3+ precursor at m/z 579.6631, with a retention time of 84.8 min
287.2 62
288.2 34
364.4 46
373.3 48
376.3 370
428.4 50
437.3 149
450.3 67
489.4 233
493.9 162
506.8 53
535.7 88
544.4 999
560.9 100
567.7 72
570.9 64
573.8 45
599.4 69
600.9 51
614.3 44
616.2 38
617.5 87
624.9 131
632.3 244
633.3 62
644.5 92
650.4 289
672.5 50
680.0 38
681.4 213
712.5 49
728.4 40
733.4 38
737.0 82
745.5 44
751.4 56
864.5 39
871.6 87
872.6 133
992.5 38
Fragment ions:
  376.3 y1 +K(tmt)
  489.4 y2 +L
  617.5 y3 +Q
  745.5 y4 +Q
  373.3 y4²⁺
  437.3 y5²⁺ +Q
  493.9 y6²⁺ +L
  544.4 y7²⁺ +T
  600.9 y8²⁺ +I
  644.5 y9²⁺ +S
  680.0 y10²⁺ +A
  737.0 y11²⁺ +N
  450.3 b4
  650.4 b6 +SI
  751.4 b7 +T
  864.5 b8 +L
  992.5 b9 +Q
  560.9 b10²⁺ +Q
  624.9 b11²⁺ +Q
  681.4 b12²⁺ +L
  599.4 y3-H2O
  632.3 b6-H2O
  733.4 b7-H2O
  672.5 b12-H2O²⁺
  633.3 b6-H2O+i
Top candidate: TYNASITLQQQLK(tmt) [0.99]
Explained intensity: 81%; Protein: DNA topoisomerase 1 (TOP1, P11387); Protein's organism: Homo sapiens; Observed mass: 1735.967 Da; Residues the ladder does not order: T1-Y2

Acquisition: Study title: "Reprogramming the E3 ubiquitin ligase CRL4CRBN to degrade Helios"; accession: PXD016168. This sample is of Homo sapiens origin. Sample conditions: run type: fraction series; strain: Jurkat; material: cells; health: T-cell acute lymphoblastic leukemia cell line; time: 4 hours; tmt channels: vehicle (DMSO) x3, ALV1 1 µM, ALV2 1 µM; fraction: 12. The protease used was trypsin. MS instrument: Orbitrap Fusion Lumos | fragmentation: CID. The fragment scans are low resolution (about ±0.5 m/z).